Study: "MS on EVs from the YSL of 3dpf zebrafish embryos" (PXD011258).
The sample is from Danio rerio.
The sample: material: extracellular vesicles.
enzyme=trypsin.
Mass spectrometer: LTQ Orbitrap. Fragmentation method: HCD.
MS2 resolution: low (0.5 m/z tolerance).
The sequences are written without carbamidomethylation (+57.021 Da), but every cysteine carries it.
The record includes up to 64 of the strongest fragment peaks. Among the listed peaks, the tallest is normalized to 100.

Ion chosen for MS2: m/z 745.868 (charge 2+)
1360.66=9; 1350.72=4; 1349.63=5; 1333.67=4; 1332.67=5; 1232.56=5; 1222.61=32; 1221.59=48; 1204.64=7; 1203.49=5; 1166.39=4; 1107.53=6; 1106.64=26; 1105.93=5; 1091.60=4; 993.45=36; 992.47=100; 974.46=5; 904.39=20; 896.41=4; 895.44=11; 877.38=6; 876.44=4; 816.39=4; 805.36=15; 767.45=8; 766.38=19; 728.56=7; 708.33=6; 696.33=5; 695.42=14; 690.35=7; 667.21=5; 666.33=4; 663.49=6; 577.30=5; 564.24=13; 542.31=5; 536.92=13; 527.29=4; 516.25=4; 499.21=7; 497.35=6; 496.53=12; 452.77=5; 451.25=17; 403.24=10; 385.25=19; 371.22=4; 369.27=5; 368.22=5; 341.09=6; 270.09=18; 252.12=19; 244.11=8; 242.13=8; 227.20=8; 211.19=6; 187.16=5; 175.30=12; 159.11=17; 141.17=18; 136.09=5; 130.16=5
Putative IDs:
1. (ac)-VQDNPEAMIYLR, strong
Mods: acetylation on the N-terminus
Matched intensity: 67%
Backbone bonds with an ion: 11 of 11
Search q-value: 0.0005
Protein: Apolipoprotein Bb, tandem duplicate 1 isoform X1 (apobb.1, A0A8M2B7H0)
Location: 737-748
Protein's organism: Danio rerio
Neutral mass: 1489.721 Da
Order not shown by the fragments: none
Ion assignments: 992.47: y8 | 1221.59: y10 | 993.45: y8 isotope | 1222.61: y10 isotope | 1106.64: y9 | 252.12: b2-H2O | 385.25: b3 | 766.38: y6 | 270.09: b2 | 451.25: y3 | 695.42: y5 | 564.24: y4 | 175.30: y1 | 895.44: y7 | 767.45: y6 isotope | 242.13: a2 | 499.21: b4 | 1204.64: y10-NH3 | 877.38: y7-H2O | 708.33: b6-NH3 | 1107.53: y9 isotope | 368.22: b3-NH3 | 1203.49: b10 | 1349.63: y11 | 136.09: imm(Y) | 974.46: y8-H2O | 696.33: y5 isotope | 1332.67: y11-NH3 | 666.33: y11-H2O^2+ | 896.41: y7 isotope | 1333.67: y11-NH3 isotope | 1350.72: y11 isotope